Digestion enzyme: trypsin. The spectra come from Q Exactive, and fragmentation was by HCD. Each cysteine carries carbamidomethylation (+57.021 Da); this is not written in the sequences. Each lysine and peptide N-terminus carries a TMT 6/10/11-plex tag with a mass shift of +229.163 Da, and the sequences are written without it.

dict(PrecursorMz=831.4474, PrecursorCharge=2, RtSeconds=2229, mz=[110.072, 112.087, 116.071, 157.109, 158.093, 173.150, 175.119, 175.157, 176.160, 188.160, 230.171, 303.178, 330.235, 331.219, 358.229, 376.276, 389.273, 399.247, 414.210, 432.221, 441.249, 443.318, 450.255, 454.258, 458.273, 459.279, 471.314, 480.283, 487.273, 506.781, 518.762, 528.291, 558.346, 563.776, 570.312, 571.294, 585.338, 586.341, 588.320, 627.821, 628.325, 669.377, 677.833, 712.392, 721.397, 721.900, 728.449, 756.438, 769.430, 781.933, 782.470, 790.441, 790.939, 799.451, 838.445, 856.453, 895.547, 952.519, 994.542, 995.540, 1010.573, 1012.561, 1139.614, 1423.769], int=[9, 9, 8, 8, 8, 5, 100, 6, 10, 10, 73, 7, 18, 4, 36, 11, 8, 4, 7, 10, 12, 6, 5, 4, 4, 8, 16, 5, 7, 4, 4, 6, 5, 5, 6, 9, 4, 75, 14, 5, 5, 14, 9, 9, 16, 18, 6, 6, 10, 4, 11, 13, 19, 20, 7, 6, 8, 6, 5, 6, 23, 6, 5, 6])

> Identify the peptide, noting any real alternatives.
QLDM[Oxidation]ILDEQRR (very strong, 99%)

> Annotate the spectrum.
112.087 -> Imm-R-NH3, 157.109 -> y1-H2O+, 158.093 -> y1-NH3+, 175.119 -> y1+, 230.171 -> cleaved tag, 330.235 -> a1+, 331.219 -> y2+, 358.229 -> b1+, 414.210 -> EQR internal, 443.318 -> a2+, 459.279 -> y3+, 471.314 -> b2+, 558.346 -> a3+, 570.312 -> y4-H2O+, 571.294 -> y4-NH3+, 586.341 -> b3+, 588.320 -> y4+, 669.377 -> b4-CH4SO+, 799.451 -> precursor-CH4SO++, 895.547 -> b6-CH4SO+, 1010.573 -> b7-CH4SO+, 1012.561 -> y8-CH4SO+, 1139.614 -> b8-CH4SO+, 1423.769 -> b10-CH4SO+

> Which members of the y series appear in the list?
y1, y2, y3 and y4.